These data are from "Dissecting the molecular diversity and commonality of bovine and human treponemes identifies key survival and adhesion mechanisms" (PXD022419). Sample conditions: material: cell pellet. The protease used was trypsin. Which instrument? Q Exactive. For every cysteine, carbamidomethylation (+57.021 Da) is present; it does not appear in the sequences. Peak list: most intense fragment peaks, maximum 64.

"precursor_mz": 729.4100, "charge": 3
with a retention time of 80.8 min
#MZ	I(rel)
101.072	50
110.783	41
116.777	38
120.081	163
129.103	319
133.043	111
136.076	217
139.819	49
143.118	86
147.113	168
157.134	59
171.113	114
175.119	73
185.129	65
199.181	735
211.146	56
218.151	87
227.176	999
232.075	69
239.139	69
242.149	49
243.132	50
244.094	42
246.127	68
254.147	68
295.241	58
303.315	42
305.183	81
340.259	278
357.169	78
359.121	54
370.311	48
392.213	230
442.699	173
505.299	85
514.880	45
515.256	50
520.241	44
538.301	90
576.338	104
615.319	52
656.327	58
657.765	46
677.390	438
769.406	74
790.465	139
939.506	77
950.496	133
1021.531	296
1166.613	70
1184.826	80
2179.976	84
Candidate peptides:
- LLLLADDGALGIACITALSSAK - 0.99
Modifications: only the fixed ones
Chemical formula: C96H168N24O31S
Monoisotopic mass: 2185.2028 Da
Precursor error: +2.5 ppm
Share of listed intensity explained: 69%
Cleavages seen: 12 of 21
Observed mass: 2185.208 Da
Order taken from the database: L4-I12
Fragment matches: 129.103 (y1-H2O), 133.043 (imm(C(cam))), 143.118 (int LG-CO), 147.113 (y1), 157.134 (int LA-CO), 171.113 (int LG), 185.129 (int LA), 199.181 (a2), 218.151 (y2), 227.176 (b2), 232.075 (int AC), 242.149 (int GAL), 244.094 (int DGA), 305.183 (y3), 340.259 (b3), 359.121 (int ADDG), 392.213 (y4), 505.299 (y5), 576.338 (y6), 677.390 (y7), 790.465 (y8), 950.496 (y9), 1021.531 (y10)